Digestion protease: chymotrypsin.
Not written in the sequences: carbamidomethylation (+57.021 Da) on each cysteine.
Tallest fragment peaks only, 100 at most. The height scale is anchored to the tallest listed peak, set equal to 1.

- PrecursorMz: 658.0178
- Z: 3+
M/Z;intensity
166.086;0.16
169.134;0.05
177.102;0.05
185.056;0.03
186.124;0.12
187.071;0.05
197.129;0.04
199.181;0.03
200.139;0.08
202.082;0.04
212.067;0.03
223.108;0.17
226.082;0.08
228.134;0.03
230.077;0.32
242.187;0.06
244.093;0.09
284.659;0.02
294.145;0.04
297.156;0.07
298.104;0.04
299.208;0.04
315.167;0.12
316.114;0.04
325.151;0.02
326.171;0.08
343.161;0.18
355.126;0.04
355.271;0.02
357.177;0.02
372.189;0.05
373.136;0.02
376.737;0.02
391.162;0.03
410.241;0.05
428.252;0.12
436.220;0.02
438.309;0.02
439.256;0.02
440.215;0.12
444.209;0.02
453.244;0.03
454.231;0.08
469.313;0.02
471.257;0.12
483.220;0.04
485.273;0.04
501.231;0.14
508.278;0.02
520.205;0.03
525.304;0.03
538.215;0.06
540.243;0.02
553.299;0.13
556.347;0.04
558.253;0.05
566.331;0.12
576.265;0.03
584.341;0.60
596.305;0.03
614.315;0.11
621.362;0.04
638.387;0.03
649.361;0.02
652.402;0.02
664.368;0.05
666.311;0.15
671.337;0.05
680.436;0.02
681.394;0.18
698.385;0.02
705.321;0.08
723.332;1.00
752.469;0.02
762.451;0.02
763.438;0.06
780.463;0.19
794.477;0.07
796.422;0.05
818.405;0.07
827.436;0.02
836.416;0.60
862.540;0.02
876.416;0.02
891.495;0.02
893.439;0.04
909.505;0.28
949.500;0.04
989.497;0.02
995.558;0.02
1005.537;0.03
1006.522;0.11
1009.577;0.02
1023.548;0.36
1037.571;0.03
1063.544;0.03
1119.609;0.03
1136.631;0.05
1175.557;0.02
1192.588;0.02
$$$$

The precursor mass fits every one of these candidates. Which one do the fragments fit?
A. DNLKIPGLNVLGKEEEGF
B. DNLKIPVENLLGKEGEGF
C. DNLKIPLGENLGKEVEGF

B
Matching the b and y ions to the spectrum gives 7 for A, 18 for B and 8 for C.

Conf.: 99%
Ions assigned: {"y7": 723.332, "b5": 584.341, "y8": 836.416, "b9": 1023.548, "b2": 230.077, "b8": 909.505, "b7": 780.463, "b6": 681.394, "b3": 343.161, "y2": 223.108, "y1": 166.086, "y6": 666.311, "PVENL internal": 553.299, "a3": 315.167, "GK internal": 186.124, "PVEN internal": 440.215, "b5-18": 566.331, "LGKE internal": 428.252, "b4": 471.257, "b9-17": 1006.522, "EN internal": 244.093, "NL-28 internal": 200.139, "y7-18": 705.321, "EN-18 internal": 226.082, "PVE internal": 326.171, "b4-17": 454.231, "y8-18": 818.405, "b7-17": 763.438, "LK internal": 242.187, "y5": 538.215, "b10": 1136.631, "EG internal": 187.071, "PV-28 internal": 169.134, "b6-17": 664.368, "GKEG internal": 372.189, "LGK internal": 299.208, "y9": 949.500, "EGE internal": 316.114, "a5": 556.347, "a2": 202.082, "EGE-18 internal": 298.104, "PV internal": 197.129, "b2-18": 212.067, "y10": 1063.544, "NL internal": 228.134, "y4-18": 391.162, "b10-17": 1119.609, "b4-18": 453.244, "y5-18": 520.205, "b9-18": 1005.537, "ENL internal": 357.177, "EGEG internal": 373.136, "NLKI internal": 469.313, "KIPV internal": 438.309, "b8-18": 891.495, "IPVE internal": 439.256, "KEGE internal": 444.209, "a7": 752.469, "a9": 995.558, "b3-18": 325.151, "y11-17": 1175.557, "y11": 1192.588, "b7-18": 762.451, "LKI internal": 355.271}